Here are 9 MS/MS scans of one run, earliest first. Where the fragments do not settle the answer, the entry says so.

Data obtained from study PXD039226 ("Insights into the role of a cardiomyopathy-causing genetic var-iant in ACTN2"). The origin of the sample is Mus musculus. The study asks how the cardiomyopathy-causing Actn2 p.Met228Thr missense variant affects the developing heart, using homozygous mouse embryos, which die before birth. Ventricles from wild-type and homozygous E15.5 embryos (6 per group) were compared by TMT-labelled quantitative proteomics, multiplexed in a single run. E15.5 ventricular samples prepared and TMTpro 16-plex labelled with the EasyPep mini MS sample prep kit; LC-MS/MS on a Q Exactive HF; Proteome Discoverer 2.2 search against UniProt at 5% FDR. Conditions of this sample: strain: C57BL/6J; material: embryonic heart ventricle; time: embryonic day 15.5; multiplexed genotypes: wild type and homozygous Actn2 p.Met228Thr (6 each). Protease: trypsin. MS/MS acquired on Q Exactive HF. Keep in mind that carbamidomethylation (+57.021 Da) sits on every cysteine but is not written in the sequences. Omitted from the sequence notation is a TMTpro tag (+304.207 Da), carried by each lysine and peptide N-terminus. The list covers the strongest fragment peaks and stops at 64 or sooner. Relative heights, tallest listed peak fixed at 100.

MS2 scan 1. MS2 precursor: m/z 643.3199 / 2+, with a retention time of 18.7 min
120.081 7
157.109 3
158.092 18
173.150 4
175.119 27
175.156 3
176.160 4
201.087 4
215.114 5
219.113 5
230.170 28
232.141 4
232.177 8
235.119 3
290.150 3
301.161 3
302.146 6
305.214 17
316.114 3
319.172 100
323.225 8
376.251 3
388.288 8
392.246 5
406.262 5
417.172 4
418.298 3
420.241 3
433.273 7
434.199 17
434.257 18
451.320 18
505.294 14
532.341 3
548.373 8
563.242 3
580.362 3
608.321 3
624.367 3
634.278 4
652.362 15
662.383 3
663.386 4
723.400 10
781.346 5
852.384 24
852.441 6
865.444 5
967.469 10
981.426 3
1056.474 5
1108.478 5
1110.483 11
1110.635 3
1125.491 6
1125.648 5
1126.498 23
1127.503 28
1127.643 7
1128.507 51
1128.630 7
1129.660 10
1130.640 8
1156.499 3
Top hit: EAFAEDSGR (prob. 99%)
Theoretical neutral mass: 1284.6271 Da; Cleavages seen: 8 of 8; Protein: Titin (Ttn, A2ASS6)
Identified fragments:
175.119 y1
232.141 y2
319.172 y3
434.199 y4
563.242 y5
634.278 y6
781.346 y7
852.384 y8
434.257 b1
505.294 b2
652.362 b3
723.400 b4
852.441 b5
967.469 b6
157.109 y1-H2O
158.092 y1-NH3
215.114 y2-NH3
301.161 y3-H2O
302.146 y3-NH3
417.172 y4-NH3
406.262 a1
624.367 a3
201.087 int AE
219.113 int AF
290.150 int AFA
316.114 int AED
120.081 immonium F
305.214 whole tag

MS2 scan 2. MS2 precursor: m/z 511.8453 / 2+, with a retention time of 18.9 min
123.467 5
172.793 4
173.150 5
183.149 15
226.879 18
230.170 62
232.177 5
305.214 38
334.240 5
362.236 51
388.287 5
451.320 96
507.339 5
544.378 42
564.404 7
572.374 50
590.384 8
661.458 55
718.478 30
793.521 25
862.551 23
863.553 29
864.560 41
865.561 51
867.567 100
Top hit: unassigned

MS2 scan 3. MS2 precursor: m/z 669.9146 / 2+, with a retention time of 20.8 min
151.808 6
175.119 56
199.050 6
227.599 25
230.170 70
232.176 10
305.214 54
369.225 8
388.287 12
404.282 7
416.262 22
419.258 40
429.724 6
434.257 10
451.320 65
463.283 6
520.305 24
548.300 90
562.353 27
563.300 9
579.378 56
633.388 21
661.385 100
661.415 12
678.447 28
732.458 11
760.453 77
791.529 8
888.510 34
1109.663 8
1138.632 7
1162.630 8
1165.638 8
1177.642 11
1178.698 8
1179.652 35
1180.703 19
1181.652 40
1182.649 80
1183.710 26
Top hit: no peptide assigned

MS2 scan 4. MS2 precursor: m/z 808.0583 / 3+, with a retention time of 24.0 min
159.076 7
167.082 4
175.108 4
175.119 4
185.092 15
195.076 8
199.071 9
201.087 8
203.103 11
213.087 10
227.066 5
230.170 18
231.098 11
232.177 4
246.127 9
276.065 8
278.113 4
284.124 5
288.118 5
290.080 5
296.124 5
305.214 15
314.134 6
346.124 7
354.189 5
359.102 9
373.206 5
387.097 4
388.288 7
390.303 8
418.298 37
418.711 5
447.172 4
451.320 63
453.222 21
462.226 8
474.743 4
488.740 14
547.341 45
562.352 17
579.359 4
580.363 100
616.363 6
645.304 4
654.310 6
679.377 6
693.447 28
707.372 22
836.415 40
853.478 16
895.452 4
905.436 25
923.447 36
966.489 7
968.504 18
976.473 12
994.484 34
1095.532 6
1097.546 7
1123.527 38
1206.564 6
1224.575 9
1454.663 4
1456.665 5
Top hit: IECESAETTEDCIEK (prob. 99%)
Theoretical neutral mass: 2421.1537 Da; Cleavages seen: 14 of 14
Identified fragments:
451.320 y1
580.363 y2
693.447 y3
853.478 y4
968.504 y5
1097.546 y6
418.298 b1
547.341 b2
707.372 b3
836.415 b4
923.447 b5
994.484 b6
1123.527 b7
1224.575 b8
1454.663 b10
562.352 y2-H2O
905.436 b5-H2O
976.473 b6-H2O
1206.564 b8-H2O
390.303 a1
679.377 a3
895.452 a5
966.489 a6
1095.532 a7
159.076 int SA
175.108 int TT-CO
185.092 int TT-H2O
201.087 int AE
203.103 int TT
213.087 int ET-H2O
231.098 int ET
276.065 int DC
288.118 int ESA
290.080 int EC
346.124 int TED
447.172 int TTED
305.214 whole tag

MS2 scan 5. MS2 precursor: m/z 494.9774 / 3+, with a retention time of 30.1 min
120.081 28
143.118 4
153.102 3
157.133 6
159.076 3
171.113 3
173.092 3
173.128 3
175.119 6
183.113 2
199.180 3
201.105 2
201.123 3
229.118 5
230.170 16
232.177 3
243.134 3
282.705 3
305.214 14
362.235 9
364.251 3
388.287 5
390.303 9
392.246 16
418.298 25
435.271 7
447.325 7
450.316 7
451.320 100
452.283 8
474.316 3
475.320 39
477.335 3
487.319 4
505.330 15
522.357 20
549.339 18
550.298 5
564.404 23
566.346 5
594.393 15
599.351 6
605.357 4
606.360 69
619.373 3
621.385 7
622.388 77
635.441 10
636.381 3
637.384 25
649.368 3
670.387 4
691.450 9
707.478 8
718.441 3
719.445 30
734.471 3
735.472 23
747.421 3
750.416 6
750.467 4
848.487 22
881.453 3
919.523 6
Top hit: LMGLEALK (prob. 99%)
Theoretical neutral mass: 1481.9137 Da; Cleavages seen: 7 of 7; Protein: T-complex protein 1 subunit epsilon (Cct5, P80316)
Identified fragments:
451.320 y1
564.404 y2
282.705 y2^2
635.441 y3
418.298 b1
549.339 b2
606.360 b3
719.445 b4
848.487 b5
919.523 b6
390.303 a1
691.450 a4
305.214 whole tag

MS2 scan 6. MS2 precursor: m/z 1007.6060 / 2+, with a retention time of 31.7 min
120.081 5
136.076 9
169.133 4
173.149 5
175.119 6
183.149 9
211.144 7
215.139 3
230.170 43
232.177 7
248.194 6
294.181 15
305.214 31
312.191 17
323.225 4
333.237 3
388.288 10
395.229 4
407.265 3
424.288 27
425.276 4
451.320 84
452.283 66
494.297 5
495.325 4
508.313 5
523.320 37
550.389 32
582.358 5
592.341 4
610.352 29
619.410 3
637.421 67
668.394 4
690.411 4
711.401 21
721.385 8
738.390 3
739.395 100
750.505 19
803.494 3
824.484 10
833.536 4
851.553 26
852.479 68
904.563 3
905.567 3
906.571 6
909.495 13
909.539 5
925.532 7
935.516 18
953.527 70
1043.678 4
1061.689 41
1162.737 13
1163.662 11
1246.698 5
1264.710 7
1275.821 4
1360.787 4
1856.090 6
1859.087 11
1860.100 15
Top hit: FASEITPITISVK (prob. 99%)
Theoretical neutral mass: 2013.2007 Da; Cleavages seen: 11 of 12; Protein: Acetyl-CoA acetyltransferase, mitochondrial (Acat1, Q8QZT1)
Identified fragments:
451.320 y1
550.389 y2
637.421 y3
750.505 y4
851.553 y5
1061.689 y7
1162.737 y8
1275.821 y9
452.283 b1
523.320 b2
610.352 b3
739.395 b4
852.479 b5
953.527 b6
1163.662 b8
1264.710 b9
619.410 y3-H2O
833.536 y5-H2O
1043.678 y7-H2O
592.341 b3-H2O
721.385 b4-H2O
935.516 b6-H2O
1246.698 b9-H2O
424.288 a1
495.325 a2
582.358 a3
711.401 a4
824.484 a5
925.532 a6
183.149 int PI-CO
211.144 int PI
215.139 int IT
294.181 int ITP-H2O
312.191 int ITP
425.276 int ITPI
120.081 immonium F
305.214 whole tag

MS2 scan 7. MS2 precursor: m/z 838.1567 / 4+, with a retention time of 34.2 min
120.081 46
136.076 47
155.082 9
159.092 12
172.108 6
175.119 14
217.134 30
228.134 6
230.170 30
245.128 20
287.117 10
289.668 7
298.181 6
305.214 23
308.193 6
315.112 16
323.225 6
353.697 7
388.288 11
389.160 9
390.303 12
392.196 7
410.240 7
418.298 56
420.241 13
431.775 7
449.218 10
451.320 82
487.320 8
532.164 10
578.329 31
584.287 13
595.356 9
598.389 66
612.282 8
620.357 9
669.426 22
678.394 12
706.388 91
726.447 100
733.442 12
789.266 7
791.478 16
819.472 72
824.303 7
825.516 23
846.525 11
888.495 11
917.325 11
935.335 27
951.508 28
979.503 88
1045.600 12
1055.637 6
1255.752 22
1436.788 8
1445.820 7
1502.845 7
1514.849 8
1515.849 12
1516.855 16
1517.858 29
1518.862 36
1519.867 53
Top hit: LCQLCPGCGCSSTQPFFGYVGAFK (prob. 99%)
Theoretical neutral mass: 3348.6049 Da; Cleavages seen: 12 of 23
Identified fragments:
451.320 y1
598.389 y2
669.426 y3
726.447 y4
825.516 y5
1045.600 y7
1436.788 y10
418.298 b1
578.329 b2
706.388 b3
819.472 b4
979.503 b5
390.303 a1
678.394 a3
791.478 a4
951.508 a5
155.082 int PG
217.134 int PF-CO
228.134 int VGA
245.128 int PF
315.112 int CPG
392.196 int PFF
449.218 int PFFG
532.164 int PGCGC
612.282 int PFFGY
120.081 immonium F
136.076 immonium Y
305.214 whole tag
Likely co-fragmented peptide: DSLLIIQWNIR (2+), giving y1 175.119, b3 620.357, b4 733.442, b5 846.525, y8 1055.637, y10 1255.752

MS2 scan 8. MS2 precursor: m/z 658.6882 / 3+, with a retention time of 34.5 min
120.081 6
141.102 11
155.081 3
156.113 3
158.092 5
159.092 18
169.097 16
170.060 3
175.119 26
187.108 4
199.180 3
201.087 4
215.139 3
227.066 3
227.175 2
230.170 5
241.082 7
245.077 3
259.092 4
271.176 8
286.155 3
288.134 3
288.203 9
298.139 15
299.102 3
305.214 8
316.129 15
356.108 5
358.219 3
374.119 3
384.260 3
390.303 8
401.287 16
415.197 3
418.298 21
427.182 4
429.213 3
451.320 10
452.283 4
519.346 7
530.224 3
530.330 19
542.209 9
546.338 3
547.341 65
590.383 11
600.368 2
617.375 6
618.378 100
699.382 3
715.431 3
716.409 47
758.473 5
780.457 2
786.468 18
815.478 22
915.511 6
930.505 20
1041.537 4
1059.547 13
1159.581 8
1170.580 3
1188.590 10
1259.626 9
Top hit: LEAPAEEDVWEILR (prob. 99%)
Theoretical neutral mass: 1973.0430 Da; Cleavages seen: 13 of 13; Protein: Myosin-binding protein C, cardiac-type (Mybpc3, O70468)
Identified fragments:
175.119 y1
288.203 y2
401.287 y3
530.330 y4
716.409 y5
815.478 y6
930.505 y7
1059.547 y8
1188.590 y9
1259.626 y10
418.298 b1
547.341 b2
618.378 b3
715.431 b4
786.468 b5
915.511 b6
1159.581 b8
158.092 y1-NH3
271.176 y2-NH3
384.260 y3-NH3
699.382 y5-NH3
1041.537 y8-H2O
1170.580 y9-H2O
600.368 b3-H2O
390.303 a1
519.346 a2
590.383 a3
758.473 a5
141.102 int AP-CO
169.097 int AP
199.180 int IL-CO
201.087 int EA
227.066 int ED-H2O
227.175 int IL
241.082 int EE-H2O
245.077 int ED
259.092 int EE
286.155 int VW
288.134 int WE-CO
298.139 int EAP
316.129 int WE
356.108 int EED-H2O
374.119 int EED
415.197 int VWE
427.182 int PAEE
429.213 int WEI
530.224 int EDVW
542.209 int PAEED
159.092 immonium W
305.214 whole tag

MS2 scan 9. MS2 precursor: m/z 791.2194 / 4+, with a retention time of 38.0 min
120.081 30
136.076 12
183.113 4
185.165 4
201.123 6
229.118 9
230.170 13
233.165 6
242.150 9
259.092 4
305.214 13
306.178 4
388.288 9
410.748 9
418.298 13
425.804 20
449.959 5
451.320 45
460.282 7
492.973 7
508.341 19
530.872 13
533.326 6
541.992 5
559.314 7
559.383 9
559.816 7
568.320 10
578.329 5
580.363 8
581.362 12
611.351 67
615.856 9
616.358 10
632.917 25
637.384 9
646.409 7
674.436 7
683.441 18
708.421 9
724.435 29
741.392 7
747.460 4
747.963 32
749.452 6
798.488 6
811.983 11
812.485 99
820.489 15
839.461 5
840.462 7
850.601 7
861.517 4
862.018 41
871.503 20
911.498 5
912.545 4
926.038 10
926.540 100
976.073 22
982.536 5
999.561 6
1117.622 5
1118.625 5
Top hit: IKPLGFTEEVEVVLQFICK (prob. 99%)
Theoretical neutral mass: 3160.8392 Da; Cleavages seen: 16 of 18; Protein: Integrin beta-1 (Itgb1, P09055)
Identified fragments:
451.320 y1
611.351 y2
306.178 y2^2
724.435 y3
871.503 y4
999.561 y5
418.298 b1
850.601 b2
425.804 b2^2
530.872 b4^2
559.383 b5^2
632.917 b6^2
683.441 b7^2
747.963 b8^2
812.485 b9^2
862.018 b10^2
926.540 b11^2
976.073 b12^2
982.536 y5-NH3
674.436 b7-H2O^2
201.123 int EV-CO
229.118 int EV
242.150 int LQ
259.092 int EE
120.081 immonium F
305.214 whole tag